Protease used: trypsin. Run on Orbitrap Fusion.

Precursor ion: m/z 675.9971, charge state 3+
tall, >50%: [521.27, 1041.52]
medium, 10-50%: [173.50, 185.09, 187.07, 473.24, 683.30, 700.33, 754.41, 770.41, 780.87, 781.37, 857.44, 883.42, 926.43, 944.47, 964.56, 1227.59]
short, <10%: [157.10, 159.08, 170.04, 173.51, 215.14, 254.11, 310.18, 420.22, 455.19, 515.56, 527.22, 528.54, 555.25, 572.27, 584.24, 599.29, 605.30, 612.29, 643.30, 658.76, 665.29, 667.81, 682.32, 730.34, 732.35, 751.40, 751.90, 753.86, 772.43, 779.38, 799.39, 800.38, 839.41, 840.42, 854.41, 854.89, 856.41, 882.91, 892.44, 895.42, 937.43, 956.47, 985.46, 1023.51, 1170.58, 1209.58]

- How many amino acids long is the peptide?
  20 residues in total.

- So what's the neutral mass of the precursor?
  Taking the proton mass 1.00728 off the m/z and then multiplying by 3 gives 2024.969 Da.

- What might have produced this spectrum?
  {"VSAENAAGVGEPSSPTVYYK": "99%"}

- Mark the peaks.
  310.18 y2, 473.24 y3, 770.41 y6, 857.44 y7, 944.47 y8, 1041.52 y9, 521.27 y9++, 1170.58 y10, 1227.59 y11, 643.30 b7, 700.33 b8, 799.39 b9, 856.41 b10, 985.46 b11, 420.22 y7-H2O++, 1023.51 y9-H2O, 1209.58 y11-H2O, 555.25 b6-NH3, 682.32 b8-H2O, 683.30 b8-NH3, 157.10 int GV, 159.08 int SA, 185.09 int PS, 187.07 int GE

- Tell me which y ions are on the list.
  y2, y3, y6, y7, y8, y9, y10 and y11.